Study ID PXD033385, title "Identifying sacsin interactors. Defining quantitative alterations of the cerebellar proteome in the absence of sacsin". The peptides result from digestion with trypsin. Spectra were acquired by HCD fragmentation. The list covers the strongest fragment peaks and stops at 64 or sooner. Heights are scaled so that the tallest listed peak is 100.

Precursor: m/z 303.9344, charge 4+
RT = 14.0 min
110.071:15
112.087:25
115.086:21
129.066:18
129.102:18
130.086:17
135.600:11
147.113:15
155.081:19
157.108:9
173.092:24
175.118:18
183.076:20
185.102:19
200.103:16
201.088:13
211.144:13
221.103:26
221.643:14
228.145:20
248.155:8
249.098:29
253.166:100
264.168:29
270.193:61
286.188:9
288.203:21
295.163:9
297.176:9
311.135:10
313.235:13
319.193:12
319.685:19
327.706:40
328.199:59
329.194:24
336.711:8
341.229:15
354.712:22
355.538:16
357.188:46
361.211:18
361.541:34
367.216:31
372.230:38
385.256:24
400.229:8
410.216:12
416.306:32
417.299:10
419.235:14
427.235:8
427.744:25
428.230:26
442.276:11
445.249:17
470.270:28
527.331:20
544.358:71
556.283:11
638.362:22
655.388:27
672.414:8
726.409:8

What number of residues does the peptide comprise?
It has 10 residues.

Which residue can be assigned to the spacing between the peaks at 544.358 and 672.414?
For a gap of 128.056, the match is glutamine (Q), with residue mass 128.059.

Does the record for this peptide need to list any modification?
None to report.

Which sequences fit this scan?
1. LRAEAQQLRK: secure

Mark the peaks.
  147.113 y1 +K
  544.358 y4 +QLR
  672.414 y5 +Q
  336.711 y5++
  372.230 y6++ +A
  367.216 y9+++ +RAE
  270.193 b2 +LR
  135.600 b2++
  341.229 b3 +A
  470.270 b4 +E
  129.102 y1-H2O
  130.086 y1-NH3
  286.188 y2-NH3
  527.331 y4-NH3
  264.168 y4-NH3++
  655.388 y5-NH3
  328.199 y5-NH3++
  427.744 y7-H2O++
  253.166 b2-NH3
  313.235 a3
  442.276 a4
  173.092 AE-CO internal
  183.076 AE-H2O internal
  200.103 AQ internal
  201.088 AE internal
  228.145 RA internal
  357.188 RAE internal
  112.087 imm(R-NH3)